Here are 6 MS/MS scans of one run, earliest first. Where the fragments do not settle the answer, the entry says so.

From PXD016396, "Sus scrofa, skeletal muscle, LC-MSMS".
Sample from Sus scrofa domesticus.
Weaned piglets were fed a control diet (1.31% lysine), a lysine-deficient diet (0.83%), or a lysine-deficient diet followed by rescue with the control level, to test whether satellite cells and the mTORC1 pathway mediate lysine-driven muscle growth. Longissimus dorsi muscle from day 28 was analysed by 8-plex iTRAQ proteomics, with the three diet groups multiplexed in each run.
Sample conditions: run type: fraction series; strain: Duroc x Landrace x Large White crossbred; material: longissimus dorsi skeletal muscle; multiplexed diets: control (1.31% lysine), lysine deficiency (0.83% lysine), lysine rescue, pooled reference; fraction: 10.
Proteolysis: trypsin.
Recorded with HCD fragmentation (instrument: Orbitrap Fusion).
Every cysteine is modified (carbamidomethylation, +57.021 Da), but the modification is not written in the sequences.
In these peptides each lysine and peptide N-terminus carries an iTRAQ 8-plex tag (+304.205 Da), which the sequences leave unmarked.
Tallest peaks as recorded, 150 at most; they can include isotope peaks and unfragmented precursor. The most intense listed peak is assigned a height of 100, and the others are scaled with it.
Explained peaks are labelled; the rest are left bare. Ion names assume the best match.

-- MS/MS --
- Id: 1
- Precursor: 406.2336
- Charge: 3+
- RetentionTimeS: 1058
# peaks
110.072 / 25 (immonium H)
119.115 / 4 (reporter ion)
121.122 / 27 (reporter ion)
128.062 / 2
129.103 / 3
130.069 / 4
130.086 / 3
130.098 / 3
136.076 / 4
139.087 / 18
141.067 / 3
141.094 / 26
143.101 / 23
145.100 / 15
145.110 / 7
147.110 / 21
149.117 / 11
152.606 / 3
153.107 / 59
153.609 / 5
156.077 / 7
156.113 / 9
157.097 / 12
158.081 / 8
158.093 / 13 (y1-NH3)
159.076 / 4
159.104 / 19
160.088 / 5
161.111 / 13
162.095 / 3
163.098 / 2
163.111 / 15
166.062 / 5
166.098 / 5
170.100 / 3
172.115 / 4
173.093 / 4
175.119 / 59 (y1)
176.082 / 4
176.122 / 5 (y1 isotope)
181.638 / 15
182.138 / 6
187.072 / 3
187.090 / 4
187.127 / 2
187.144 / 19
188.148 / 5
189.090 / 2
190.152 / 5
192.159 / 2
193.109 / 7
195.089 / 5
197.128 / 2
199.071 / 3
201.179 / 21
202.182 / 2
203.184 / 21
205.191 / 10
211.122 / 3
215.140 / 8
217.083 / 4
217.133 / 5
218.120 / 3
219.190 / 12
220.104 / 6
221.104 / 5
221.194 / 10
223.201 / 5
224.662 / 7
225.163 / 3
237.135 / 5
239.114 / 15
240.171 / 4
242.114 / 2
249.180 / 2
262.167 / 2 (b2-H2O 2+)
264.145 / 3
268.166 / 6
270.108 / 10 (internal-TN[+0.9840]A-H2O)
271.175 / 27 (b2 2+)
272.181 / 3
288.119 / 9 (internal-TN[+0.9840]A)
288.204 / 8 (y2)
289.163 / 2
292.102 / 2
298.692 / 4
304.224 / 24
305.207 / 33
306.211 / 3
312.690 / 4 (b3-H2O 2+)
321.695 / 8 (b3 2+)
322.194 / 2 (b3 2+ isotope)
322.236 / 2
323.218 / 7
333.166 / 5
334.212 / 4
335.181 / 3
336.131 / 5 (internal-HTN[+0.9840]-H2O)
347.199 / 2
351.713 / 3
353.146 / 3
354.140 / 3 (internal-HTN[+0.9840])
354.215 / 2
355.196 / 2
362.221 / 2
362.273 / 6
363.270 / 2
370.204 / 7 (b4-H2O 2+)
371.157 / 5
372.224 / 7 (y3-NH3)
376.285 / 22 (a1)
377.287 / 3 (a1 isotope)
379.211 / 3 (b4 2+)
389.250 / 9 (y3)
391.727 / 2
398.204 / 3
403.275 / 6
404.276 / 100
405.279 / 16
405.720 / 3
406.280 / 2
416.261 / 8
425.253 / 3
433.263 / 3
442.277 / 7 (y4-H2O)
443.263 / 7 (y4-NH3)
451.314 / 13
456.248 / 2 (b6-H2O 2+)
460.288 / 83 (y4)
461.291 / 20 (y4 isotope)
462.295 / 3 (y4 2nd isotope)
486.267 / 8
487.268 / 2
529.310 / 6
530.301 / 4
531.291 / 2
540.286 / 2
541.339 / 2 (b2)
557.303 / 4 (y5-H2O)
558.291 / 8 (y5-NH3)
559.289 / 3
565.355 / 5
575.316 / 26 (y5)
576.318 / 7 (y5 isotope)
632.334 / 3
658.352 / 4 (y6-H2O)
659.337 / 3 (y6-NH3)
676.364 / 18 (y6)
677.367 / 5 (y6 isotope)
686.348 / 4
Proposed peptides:
1. VHTN[+0.9840]ATIR (99%)
Error: -7.3 ppm; Bonds covered: 6 of 7; Precursor neutral mass: 1215.679 Da

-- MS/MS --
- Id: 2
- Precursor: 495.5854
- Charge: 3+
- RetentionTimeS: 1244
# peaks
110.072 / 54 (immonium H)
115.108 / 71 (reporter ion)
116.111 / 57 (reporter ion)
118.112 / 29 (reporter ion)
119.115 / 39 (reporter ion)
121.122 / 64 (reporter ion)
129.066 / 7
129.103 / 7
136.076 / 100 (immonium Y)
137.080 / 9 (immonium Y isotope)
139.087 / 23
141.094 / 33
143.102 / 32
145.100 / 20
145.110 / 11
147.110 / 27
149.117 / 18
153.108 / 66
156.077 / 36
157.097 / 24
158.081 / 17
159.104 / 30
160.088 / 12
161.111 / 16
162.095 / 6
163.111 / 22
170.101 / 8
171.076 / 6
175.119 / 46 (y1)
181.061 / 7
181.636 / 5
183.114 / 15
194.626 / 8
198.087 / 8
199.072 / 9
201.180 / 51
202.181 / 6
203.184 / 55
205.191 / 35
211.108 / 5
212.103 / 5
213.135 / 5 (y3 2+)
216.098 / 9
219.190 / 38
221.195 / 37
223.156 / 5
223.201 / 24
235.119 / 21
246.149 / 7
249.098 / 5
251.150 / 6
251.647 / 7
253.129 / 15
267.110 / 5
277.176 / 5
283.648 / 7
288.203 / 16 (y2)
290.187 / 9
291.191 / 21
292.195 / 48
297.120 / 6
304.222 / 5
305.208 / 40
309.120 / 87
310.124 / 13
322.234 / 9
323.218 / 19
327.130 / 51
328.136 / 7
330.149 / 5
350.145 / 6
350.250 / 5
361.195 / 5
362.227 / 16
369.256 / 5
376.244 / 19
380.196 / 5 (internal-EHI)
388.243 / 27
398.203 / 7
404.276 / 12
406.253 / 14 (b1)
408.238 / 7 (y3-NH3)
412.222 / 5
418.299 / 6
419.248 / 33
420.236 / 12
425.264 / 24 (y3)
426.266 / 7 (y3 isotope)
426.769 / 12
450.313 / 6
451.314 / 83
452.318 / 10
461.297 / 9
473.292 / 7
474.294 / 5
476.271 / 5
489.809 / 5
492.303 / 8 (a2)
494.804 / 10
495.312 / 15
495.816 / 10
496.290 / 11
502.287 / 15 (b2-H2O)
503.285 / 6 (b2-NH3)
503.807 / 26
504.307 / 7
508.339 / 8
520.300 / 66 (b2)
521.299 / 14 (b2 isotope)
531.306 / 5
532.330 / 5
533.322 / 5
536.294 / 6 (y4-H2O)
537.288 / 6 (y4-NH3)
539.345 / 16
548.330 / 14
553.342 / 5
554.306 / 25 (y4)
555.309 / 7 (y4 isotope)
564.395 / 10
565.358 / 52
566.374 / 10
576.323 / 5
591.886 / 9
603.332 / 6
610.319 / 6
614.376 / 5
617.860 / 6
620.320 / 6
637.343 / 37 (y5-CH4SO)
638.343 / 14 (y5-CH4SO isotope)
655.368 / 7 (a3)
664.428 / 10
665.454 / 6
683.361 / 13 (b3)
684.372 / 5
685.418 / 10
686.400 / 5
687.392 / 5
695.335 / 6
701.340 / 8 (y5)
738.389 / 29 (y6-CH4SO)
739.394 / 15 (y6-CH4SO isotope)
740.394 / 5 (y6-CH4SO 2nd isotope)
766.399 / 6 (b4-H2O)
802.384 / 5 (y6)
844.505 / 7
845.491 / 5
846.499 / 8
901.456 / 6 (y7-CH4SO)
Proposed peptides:
1. TNYTM[+15.9949]EHIR (99%)
Error: -3.5 ppm; Bonds covered: 8 of 8; Precursor neutral mass: 1483.734 Da

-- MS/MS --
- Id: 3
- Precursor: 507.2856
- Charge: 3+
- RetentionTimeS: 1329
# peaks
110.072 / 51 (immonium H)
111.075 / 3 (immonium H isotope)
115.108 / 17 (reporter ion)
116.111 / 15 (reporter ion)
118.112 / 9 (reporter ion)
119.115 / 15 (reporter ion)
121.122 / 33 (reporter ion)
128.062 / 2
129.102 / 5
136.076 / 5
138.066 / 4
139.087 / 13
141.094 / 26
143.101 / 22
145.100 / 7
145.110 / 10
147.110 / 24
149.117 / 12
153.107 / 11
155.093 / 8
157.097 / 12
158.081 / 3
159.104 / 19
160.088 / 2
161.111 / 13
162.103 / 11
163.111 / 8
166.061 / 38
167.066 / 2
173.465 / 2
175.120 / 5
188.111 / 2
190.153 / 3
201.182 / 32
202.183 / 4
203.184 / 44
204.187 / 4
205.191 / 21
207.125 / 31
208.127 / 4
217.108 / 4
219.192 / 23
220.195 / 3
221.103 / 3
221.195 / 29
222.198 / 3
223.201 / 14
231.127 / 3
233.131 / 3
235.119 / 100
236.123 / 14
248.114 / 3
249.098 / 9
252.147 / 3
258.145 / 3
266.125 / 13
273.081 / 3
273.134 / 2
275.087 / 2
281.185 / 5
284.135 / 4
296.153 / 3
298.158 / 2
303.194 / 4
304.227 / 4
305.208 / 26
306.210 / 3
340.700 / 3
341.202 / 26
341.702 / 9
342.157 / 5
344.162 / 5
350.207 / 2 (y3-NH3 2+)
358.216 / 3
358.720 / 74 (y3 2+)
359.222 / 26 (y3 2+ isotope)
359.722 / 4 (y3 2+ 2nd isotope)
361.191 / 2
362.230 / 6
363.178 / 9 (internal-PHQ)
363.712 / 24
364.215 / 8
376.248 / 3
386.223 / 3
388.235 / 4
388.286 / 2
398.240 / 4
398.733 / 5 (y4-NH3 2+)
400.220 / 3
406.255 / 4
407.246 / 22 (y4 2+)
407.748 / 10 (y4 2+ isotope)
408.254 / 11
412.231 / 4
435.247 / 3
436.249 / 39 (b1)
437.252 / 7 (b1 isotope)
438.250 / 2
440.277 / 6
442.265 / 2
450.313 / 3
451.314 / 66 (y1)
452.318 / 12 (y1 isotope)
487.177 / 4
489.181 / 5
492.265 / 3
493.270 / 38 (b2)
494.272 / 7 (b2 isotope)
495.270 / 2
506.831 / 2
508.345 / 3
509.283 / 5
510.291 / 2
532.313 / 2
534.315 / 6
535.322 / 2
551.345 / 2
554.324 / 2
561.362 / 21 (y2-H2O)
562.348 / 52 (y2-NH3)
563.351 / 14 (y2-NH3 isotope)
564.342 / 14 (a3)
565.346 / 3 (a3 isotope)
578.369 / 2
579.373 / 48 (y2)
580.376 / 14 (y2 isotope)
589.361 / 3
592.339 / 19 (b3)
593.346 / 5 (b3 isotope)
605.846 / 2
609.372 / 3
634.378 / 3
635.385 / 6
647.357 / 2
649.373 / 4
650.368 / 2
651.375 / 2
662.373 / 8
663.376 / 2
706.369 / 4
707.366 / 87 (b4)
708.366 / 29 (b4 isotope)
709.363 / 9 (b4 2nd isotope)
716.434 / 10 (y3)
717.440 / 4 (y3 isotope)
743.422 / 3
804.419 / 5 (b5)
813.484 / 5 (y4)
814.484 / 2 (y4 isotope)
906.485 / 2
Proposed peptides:
1. MGVDPHQK (99%)
Error: -5.8 ppm; Bonds covered: 7 of 7; Precursor neutral mass: 1518.835 Da

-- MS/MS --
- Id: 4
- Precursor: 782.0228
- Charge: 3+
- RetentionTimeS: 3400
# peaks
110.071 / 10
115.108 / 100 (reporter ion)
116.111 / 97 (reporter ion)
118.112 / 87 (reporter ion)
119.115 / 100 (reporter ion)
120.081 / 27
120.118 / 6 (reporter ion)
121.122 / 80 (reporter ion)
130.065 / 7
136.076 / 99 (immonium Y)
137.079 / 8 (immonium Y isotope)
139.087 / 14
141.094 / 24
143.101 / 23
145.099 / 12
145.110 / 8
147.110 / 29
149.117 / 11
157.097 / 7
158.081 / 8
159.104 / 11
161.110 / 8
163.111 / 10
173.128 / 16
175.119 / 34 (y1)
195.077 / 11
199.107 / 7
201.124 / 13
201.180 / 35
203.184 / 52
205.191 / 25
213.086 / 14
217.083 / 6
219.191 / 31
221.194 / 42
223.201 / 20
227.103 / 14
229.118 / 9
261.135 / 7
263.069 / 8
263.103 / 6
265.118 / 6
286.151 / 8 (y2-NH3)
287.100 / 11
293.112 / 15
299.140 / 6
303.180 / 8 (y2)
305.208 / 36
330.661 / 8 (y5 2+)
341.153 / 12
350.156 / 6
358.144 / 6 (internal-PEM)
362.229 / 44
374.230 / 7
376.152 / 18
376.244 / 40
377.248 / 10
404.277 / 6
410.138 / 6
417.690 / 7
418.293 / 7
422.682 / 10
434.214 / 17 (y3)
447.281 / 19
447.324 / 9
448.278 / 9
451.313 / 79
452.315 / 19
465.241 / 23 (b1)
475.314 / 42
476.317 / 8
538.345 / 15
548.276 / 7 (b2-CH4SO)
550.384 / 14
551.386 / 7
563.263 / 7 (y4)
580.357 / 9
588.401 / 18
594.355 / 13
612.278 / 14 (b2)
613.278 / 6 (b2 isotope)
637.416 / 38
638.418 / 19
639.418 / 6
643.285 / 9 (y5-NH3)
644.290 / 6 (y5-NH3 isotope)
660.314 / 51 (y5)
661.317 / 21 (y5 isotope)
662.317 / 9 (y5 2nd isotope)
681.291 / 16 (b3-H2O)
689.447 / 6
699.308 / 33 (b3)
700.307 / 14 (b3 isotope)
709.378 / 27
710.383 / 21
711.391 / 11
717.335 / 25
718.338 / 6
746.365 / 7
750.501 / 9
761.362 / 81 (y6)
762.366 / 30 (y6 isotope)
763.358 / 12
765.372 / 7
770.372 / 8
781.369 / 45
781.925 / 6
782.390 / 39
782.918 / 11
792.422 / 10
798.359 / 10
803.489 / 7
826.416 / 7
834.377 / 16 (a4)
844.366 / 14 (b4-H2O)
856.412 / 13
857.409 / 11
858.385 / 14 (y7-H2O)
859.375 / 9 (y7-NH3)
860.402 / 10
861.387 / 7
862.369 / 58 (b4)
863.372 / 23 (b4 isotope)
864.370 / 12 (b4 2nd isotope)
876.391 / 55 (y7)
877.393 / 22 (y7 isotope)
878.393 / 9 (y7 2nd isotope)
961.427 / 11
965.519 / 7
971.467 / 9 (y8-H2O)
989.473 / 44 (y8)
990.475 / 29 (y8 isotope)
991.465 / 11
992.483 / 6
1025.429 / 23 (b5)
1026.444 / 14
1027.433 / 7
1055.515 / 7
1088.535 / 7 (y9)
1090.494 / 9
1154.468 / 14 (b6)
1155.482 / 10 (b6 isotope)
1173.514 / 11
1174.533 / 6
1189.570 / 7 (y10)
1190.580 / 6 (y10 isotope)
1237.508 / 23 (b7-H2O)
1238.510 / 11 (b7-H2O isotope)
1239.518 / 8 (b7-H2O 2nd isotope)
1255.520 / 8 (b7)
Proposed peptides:
1. CM[+15.9949]SYYETVLDTPEMQR isolated at M+1 (99%)
Bonds covered: 15 of 15; Precursor neutral mass: 2343.047 Da (M+1 peak)

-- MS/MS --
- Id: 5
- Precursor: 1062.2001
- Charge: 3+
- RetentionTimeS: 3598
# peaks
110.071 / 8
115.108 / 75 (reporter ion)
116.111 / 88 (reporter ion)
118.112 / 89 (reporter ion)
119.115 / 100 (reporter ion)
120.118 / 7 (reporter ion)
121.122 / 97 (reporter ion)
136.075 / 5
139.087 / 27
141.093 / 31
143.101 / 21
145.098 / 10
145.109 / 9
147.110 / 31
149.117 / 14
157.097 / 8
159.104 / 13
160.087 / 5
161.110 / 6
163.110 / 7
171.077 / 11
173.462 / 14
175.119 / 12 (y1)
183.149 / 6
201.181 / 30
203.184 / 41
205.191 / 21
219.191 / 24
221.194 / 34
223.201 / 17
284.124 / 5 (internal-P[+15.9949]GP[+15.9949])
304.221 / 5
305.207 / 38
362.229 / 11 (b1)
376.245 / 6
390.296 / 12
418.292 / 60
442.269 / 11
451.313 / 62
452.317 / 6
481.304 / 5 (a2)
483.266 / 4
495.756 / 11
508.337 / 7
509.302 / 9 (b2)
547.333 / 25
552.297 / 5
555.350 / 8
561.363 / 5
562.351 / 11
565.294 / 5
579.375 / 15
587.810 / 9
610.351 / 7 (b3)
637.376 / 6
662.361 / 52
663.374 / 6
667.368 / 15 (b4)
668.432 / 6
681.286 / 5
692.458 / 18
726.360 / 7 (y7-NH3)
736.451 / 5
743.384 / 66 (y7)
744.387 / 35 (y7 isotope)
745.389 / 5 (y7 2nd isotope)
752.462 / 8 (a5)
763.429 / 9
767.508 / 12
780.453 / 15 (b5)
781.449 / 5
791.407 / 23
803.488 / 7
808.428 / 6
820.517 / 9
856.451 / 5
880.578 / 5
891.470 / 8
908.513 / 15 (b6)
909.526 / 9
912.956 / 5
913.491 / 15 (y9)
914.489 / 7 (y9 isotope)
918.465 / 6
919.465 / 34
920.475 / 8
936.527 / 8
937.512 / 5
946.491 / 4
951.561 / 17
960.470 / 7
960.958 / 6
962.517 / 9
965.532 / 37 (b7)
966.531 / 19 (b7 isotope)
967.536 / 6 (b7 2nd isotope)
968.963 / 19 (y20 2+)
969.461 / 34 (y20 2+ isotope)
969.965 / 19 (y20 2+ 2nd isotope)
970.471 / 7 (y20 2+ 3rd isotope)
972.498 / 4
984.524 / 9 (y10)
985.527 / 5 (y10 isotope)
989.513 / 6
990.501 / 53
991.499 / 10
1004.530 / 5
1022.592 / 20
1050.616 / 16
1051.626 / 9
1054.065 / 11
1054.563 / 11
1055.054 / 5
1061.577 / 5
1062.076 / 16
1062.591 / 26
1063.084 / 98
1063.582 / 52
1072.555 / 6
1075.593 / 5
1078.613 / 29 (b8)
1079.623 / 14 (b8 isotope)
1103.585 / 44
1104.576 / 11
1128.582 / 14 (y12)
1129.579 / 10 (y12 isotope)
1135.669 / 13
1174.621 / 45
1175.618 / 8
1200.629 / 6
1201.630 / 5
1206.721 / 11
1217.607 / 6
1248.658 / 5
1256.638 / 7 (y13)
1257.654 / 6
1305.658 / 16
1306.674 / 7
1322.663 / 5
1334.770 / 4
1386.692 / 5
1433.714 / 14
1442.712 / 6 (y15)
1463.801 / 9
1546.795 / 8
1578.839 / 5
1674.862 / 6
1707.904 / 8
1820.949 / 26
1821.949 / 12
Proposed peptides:
1. GFTGLQGLP[+15.9949]GP[+15.9949]P[+15.9949]GPNGEQGSAGIP[+15.9949]GPFGPR (30%)
2. GFTGLQGLP[+15.9949]GPP[+15.9949]GP[+15.9949]NGEQGSAGIP[+15.9949]GPFGPR (30%)
3. none of these (40%)
Precursor neutral mass: 3183.578 Da

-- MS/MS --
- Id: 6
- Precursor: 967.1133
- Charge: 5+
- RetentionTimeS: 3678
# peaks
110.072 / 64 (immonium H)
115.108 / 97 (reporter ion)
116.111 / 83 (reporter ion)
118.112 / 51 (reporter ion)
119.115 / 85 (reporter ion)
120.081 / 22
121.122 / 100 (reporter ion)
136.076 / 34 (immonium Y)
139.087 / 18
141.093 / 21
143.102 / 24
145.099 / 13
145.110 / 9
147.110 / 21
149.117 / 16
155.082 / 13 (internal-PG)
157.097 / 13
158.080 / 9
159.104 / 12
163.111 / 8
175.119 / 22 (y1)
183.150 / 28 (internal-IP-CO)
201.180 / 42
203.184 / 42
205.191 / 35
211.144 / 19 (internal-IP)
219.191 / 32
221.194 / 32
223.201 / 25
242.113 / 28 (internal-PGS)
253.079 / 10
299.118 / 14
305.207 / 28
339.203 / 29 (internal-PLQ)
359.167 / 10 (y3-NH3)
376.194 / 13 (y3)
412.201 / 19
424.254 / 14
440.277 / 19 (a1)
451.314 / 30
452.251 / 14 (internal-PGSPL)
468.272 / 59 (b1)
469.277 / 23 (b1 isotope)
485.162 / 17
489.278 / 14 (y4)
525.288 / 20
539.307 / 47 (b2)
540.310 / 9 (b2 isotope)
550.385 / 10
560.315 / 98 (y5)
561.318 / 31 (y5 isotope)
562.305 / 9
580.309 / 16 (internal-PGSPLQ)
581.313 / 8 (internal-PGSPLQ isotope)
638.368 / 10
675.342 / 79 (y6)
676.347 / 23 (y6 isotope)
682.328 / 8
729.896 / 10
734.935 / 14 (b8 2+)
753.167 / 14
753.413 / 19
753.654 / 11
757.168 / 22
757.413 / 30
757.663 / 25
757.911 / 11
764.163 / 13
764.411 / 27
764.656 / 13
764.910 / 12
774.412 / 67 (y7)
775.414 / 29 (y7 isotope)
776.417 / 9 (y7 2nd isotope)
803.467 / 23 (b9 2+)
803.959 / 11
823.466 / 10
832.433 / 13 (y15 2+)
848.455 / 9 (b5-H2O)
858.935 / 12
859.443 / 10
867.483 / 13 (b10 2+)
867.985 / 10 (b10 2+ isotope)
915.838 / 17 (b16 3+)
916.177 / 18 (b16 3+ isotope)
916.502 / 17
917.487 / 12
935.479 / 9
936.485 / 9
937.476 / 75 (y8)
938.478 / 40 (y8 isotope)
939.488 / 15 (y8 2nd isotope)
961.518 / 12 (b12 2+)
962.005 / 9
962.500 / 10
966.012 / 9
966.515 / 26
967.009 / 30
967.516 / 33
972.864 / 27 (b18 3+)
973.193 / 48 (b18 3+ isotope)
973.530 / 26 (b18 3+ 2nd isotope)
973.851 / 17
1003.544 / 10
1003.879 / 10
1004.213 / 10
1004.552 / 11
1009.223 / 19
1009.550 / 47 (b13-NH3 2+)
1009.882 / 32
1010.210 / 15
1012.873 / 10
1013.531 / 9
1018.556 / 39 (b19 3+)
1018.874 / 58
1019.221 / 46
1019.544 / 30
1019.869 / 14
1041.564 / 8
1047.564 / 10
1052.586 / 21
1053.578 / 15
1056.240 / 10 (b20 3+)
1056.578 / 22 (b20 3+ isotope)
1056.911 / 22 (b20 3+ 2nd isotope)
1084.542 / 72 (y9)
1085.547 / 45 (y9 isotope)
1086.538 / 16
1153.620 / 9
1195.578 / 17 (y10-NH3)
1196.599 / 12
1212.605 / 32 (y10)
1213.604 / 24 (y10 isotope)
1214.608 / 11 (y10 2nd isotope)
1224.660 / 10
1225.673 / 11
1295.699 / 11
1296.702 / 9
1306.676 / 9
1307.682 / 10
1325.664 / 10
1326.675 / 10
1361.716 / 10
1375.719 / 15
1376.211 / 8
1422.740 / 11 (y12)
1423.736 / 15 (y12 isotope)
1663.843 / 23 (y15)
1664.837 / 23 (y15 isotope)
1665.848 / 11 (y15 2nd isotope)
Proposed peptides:
1. YAPTEKGLHQMGIKYDGNHIPGSPLQFYVDAINSR isolated at M+2 (70%)
2. YAPTEKGLHQMGIKYDGN[+0.9840]HIPGSPLQFYVDAINSR isolated at M+1 (25%)
Precursor neutral mass: 4830.530 Da (M+2 peak)